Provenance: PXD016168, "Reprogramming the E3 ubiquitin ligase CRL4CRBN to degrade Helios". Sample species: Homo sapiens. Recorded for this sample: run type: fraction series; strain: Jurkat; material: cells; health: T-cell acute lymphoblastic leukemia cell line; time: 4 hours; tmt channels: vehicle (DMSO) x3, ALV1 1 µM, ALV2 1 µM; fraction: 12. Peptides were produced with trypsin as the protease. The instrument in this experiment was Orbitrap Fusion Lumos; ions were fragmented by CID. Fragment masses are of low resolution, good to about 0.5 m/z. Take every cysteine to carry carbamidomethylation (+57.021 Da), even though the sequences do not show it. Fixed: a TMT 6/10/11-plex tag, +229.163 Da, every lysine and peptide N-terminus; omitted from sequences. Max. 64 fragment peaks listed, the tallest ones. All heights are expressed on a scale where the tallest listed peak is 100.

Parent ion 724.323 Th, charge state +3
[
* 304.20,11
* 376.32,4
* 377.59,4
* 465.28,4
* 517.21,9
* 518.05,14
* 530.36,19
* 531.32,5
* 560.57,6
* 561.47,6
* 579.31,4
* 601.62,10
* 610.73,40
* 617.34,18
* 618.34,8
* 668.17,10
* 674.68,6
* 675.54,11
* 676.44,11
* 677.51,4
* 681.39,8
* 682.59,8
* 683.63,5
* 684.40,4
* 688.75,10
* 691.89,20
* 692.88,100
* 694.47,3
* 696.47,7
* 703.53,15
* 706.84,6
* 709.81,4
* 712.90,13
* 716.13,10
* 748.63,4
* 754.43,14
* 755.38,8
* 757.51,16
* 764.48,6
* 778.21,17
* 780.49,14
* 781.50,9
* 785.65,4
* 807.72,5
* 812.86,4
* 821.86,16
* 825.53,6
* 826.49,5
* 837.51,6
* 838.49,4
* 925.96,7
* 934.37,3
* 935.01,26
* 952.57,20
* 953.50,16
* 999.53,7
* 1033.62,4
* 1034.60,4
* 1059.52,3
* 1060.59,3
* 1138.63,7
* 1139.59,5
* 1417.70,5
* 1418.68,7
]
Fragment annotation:
ion	m/z
y2 +ER	304.20
y4 +PE	530.36
y5 +S	617.34
y6 +H	754.43
y7 +A	825.53
y9 +SF	1059.52
y10(2+) +C	610.73
y11(2+) +N[+0.9840]	668.17
y12(2+) +G	696.47
b3 +CQY	681.39
b4 +V	780.49
b5 +G	837.51
b6 +N[+0.9840]	952.57
b10	1417.70
b11(2+) +H	778.21
y4 iso1	531.32
y5 iso1	618.34
y6 iso1	755.38
b5 iso1	838.49
Top candidate: CQYVGN[+0.9840]CSFAHSPEER - secure, 98%
Formula: C88[13C]4H136N25[15N]O31S2; Matched intensity: 33%; Bonds covered: 10 of 15; Observed mass: 2169.947 Da